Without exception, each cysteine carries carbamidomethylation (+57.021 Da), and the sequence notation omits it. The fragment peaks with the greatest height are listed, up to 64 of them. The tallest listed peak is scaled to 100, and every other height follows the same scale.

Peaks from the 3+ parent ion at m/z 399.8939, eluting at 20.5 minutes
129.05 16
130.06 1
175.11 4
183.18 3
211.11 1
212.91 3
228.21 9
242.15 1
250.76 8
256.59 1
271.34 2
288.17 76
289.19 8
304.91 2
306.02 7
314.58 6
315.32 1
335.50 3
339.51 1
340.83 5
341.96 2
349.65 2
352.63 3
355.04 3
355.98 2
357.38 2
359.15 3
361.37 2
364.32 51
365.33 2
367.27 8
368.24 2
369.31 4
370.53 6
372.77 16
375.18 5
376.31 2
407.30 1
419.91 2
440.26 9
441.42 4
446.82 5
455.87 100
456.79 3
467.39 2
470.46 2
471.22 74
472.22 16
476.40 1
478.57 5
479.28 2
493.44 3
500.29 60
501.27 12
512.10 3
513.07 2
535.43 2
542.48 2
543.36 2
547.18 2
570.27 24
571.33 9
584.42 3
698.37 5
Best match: ARQDVKPDIR
Estimated probability: 0.99
PTMs: none; Precursor mass error: -2.2 ppm; Intensity explained: 73%; Cleavages seen: 6 of 9; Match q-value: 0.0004; Residues the ladder does not order: A1-R2, Q3-D4, P7-D8
Ions assigned:
175.11	y1
228.21	b2
250.76	y4²⁺
288.17	y2
314.58	y5²⁺
349.65	b6²⁺
364.32	y6²⁺
455.87	b8²⁺
471.22	b4
472.22	b4 iso1
500.29	y4
501.27	y4 iso1
570.27	b5
571.33	b5 iso1
698.37	b6

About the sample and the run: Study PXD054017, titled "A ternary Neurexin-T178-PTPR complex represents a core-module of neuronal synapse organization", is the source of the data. Species listed for the study: Mus musculus and Rattus norvegicus. Recorded for this sample: material: brain membrane fraction; treatment: affinity purification with anti-NRX1A; method: Orbitrap Elite, CID top10. Proteins were proteolysed with trypsin. Fragmented by CID. Expect fragment mass errors of up to 0.5 m/z.